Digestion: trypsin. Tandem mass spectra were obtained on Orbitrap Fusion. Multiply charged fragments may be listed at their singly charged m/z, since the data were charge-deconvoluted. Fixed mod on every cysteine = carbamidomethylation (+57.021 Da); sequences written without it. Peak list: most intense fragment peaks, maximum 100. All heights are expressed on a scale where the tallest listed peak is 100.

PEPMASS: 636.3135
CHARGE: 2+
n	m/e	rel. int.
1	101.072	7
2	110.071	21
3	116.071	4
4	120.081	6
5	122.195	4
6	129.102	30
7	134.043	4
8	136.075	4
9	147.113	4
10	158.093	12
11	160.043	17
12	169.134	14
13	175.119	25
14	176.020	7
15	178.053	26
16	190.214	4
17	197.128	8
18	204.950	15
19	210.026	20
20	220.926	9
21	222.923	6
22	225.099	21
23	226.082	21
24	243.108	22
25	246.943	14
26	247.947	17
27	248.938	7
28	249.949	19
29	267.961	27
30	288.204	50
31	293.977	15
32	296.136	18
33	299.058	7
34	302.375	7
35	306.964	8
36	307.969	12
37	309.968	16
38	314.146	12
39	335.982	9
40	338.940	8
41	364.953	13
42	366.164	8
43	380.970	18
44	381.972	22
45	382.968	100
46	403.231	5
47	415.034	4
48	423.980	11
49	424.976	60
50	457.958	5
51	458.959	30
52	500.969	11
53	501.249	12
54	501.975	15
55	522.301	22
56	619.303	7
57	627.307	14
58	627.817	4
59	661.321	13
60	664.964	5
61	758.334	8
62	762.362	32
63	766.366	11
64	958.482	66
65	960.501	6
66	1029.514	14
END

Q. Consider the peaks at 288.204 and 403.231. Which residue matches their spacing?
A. With a residue mass of 115.027, aspartate (D) matches the gap of 115.027.

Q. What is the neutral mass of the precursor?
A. 1270.612 Da, found by subtracting 1.00728 from the m/z and multiplying the difference by 2.

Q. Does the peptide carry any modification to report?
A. No, none.

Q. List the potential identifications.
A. QNAPVTEEDLR
Est. probability: 99%
Competing matches: none

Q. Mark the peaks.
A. y1 = 175.119; y2 = 288.204; y3 = 403.231; y5 = 661.321; y6 = 762.362; y8 = 958.482; y9 = 1029.514; b2 = 243.108; b3 = 314.146; y1-17 = 158.093; b2-18 = 225.099; b2-17 = 226.082; b3-18 = 296.136; a1 = 101.072; parent-18^2 = 627.307

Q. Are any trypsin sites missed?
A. None present.